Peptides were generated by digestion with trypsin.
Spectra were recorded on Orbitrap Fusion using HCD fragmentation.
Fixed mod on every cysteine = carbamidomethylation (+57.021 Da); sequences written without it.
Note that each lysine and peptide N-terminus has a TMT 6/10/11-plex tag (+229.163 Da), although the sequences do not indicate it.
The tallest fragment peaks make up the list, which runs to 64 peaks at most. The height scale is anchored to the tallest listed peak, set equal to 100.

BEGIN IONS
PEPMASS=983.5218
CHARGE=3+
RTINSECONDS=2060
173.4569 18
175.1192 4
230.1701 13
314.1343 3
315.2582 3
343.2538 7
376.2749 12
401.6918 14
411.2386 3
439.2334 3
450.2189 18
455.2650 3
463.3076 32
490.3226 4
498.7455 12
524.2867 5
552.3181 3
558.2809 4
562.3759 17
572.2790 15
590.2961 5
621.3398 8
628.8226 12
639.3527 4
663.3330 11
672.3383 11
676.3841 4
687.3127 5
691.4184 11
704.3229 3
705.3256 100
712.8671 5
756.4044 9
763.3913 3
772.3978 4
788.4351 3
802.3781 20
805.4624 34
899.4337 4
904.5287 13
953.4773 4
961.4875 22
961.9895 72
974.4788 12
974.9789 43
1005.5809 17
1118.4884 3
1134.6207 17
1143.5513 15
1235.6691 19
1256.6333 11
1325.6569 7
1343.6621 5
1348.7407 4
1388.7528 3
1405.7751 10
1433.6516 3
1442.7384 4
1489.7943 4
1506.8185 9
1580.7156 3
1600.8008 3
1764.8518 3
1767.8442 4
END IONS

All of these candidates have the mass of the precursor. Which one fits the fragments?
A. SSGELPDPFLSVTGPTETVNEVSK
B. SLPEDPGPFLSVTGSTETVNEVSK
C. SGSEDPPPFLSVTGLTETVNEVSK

C, SGSEDPPPFLSVTGLTETVNEVSK.

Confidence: confident
Matched peaks: {"230.1701": "cleaved tag", "376.2749": "y1", "439.2334": "int. PPPF", "455.2650": "int. PPFL", "463.3076": "y2", "552.3181": "int. PPPFL", "562.3759": "y3", "590.2961": "b4", "639.3527": "int. PPPFLS", "687.3127": "b5-H2O", "691.4184": "y4", "705.3256": "b5", "788.4351": "y5-NH3", "802.3781": "b6", "805.4624": "y5", "899.4337": "b7", "904.5287": "y6", "1005.5809": "y7", "1134.6207": "y8", "1143.5513": "b9", "1235.6691": "y9", "1256.6333": "b10", "1325.6569": "b11-H2O", "1343.6621": "b11", "1348.7407": "y10", "1388.7528": "y11-NH3", "1405.7751": "y11", "1442.7384": "b12", "1489.7943": "y12-NH3", "1506.8185": "y12", "1600.8008": "b14"}